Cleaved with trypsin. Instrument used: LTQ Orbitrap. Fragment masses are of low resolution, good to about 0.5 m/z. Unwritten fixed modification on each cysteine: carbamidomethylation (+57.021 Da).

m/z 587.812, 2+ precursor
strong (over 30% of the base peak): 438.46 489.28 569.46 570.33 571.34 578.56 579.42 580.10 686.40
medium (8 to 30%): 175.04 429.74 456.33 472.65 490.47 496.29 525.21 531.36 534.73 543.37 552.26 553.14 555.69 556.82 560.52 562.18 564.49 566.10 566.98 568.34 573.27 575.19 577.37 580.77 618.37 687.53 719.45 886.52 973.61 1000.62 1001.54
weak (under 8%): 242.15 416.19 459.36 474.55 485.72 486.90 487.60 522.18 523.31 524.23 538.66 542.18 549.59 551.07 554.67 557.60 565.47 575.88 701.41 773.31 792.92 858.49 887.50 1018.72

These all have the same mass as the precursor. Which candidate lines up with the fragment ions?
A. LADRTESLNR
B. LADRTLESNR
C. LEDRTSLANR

The answer is LADRTESLNR, option A. b and y ion matches: 12 for A, 9 for B and 5 for C.

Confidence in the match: secure
Ions assigned:
175.04 → y1
438.46 → y7++
456.33 → b4
489.28 → y4
490.47 → y4 isotope
531.36 → y9++
578.56 → precursor-H2O++
618.37 → y5
686.40 → b6
687.53 → b6 isotope
701.41 → y6-H2O
719.45 → y6
773.31 → b7
886.52 → b8
887.50 → b8 isotope
973.61 → y8-NH3
1000.62 → b9
1001.54 → b9 isotope